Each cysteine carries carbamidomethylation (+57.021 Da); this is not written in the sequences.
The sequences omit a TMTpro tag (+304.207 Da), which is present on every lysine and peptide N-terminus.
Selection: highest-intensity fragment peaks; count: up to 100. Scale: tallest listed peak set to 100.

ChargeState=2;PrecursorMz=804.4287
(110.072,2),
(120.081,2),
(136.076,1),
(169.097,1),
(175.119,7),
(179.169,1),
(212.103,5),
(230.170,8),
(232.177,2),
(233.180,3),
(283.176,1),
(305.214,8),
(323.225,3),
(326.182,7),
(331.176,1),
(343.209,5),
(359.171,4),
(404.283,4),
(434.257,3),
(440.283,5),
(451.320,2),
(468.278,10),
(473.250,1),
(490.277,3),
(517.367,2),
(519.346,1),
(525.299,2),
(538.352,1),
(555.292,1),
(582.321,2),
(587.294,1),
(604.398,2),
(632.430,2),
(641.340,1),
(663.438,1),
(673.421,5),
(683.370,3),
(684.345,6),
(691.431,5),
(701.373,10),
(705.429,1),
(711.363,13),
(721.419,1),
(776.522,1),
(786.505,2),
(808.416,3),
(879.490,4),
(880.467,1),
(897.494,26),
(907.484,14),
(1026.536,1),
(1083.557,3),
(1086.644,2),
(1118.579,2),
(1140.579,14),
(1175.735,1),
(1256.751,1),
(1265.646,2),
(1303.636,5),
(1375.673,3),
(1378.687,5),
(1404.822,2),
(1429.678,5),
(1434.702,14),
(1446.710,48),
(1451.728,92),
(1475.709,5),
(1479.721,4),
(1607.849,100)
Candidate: YGGEPVPNFPAR
How sure: 99%
Modifications: only the fixed ones | Formula: C68[13C]7H111N17[15N]2O20 | Precursor mass error: +0.0 ppm | Bonds covered: 9 of 11 | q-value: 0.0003 | Protein match: Filamin-B isoform X1 (FLNB, A0A9F2NB81) | Organism: Python bivittatus | Precursor neutral mass: 1606.843 Da | Stretches of unproven order: P7-N8, P10-A11
Assignments: 1607.849 (precursor), 897.494 (y8), 907.484 (b6), 1140.579 (y11), 711.363 (b4), 701.373 (y6), 468.278 (b1), 305.214 (intact tag), 175.119 (y1), 326.182 (y3-NH3), 684.345 (y6-NH3), 440.283 (a1), 343.209 (y3), 359.171 (internal PNF), 879.490 (a6), 808.416 (b5), 683.370 (a4), 1083.557 (y10), 490.277 (y4), 582.321 (b3), 1265.646 (b9), 525.299 (b2), 1118.579 (b8), 120.081 (imm. F), 473.250 (y4-NH3), 587.294 (y5-NH3), 880.467 (y8-NH3), 136.076 (imm. Y), 555.292 (internal PVPNF), 1026.536 (y9)

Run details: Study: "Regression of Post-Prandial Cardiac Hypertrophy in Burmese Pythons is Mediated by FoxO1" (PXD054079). The origin of the sample is Python bivittatus. Conditions of this sample: material: heart ventricle tissue; mixed: pooled feeding timepoints (TMT multiplex). Protein digestion was performed with trypsin. Acquisition instrument: Q Exactive HF-X. The software merged each recognised isotope cluster into one peak at charge 1.